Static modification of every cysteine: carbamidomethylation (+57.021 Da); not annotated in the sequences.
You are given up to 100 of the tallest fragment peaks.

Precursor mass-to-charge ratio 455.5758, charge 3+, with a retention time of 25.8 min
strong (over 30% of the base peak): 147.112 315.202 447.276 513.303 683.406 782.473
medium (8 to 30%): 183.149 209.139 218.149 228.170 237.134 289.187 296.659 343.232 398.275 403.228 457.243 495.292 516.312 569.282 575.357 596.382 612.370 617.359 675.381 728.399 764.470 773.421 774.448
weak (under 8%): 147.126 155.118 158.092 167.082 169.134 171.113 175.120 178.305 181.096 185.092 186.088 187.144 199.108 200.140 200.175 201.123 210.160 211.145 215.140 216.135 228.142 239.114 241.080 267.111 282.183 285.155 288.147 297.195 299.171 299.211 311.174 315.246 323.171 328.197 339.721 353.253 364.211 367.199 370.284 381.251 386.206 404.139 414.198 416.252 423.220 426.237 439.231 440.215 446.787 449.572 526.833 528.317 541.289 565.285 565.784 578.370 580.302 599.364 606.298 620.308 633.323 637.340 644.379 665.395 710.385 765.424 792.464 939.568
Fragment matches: 147.11 is y1; 218.15 is y2; 289.19 is y3; 403.23 is y4; 516.31 is y5; 617.36 is y6; 200.14 is b2; 328.20 is b3; 457.24 is b4; 620.31 is b5; 201.12 is y2-NH3; 386.21 is y4-NH3; 728.40 is y7-NH3; 364.21 is y7-H2O 2+; 311.17 is b3-NH3; 439.23 is b4-H2O; 440.22 is b4-NH3; 565.29 is b10-H2O 2+; 565.78 is b10-NH3 2+; 449.57 is p-H2O 3+
ID: AKQEYQTLNAAK (99%)
Mods: none
Elemental formula: C59H97N17O20
Bonds covered: 10 of 11
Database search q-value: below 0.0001
Source protein: Small ribosomal subunit protein mS27 (Mrps27, G3HIT8)
Organism: Cricetulus griseus
Further peaks fit a co-eluting peptide: KVAVPTPAK (2+, m/z 455.79): 228.17 is b2; 315.20 is y3; 398.28 is b4; 416.25 is y4; 513.30 is y5; 612.37 is y6; 683.41 is y7; 764.47 is b8; 782.47 is y8

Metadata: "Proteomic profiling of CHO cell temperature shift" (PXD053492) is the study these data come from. The sample material stems from Cricetulus griseus. The sample was digested using trypsin. The instrument was Orbitrap Eclipse, and the fragmentation method was HCD.